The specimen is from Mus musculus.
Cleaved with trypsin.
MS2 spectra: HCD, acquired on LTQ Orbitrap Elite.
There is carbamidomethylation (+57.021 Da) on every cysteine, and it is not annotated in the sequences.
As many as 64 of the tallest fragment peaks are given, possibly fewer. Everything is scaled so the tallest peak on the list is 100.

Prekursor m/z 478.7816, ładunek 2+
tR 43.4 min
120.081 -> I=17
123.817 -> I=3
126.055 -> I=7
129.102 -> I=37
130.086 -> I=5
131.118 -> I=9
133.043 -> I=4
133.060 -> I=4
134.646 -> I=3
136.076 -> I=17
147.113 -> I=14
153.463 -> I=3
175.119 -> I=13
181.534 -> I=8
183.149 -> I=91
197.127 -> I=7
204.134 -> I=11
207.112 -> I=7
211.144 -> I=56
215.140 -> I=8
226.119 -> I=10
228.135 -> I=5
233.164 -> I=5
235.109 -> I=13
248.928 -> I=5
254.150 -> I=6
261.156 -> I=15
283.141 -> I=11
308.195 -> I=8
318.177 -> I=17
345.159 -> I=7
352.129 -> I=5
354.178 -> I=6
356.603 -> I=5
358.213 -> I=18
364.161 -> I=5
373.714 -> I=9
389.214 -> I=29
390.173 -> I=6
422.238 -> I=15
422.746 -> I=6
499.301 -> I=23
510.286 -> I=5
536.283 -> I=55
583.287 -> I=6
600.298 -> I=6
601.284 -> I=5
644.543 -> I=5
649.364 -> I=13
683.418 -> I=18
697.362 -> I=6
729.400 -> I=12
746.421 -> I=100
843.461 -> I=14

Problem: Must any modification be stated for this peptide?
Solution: Negative.

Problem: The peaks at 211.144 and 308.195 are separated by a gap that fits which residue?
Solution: The spacing of 97.051 matches proline (P), whose residue mass is 97.053.

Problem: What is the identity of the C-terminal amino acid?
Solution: That is lysine (K).

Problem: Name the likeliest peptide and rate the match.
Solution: LPPIFAGNK - high

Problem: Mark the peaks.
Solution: 120.081 = imm(F) | 129.102 = y1-H2O | 130.086 = y1-NH3 | 147.113 = y1 | 183.149 = a2 | 211.144 = b2 | 261.156 = y2 | 308.195 = b3 | 318.177 = y3 | 358.213 = internal-PIF | 373.714 = y7²⁺ | 389.214 = y4 | 422.238 = y8²⁺ | 536.283 = y5 | 649.364 = y6 | 729.400 = y7-NH3 | 746.421 = y7 | 843.461 = y8

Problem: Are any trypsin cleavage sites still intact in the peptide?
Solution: No site was missed.

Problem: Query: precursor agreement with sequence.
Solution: The computed m/z is 478.7818; the error is therefore -0.5 ppm.

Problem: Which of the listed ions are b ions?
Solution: b2 and b3.

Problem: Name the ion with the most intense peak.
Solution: m/z 746.421 = y7; the last 7 residues (PIFAGNK), charge 1+.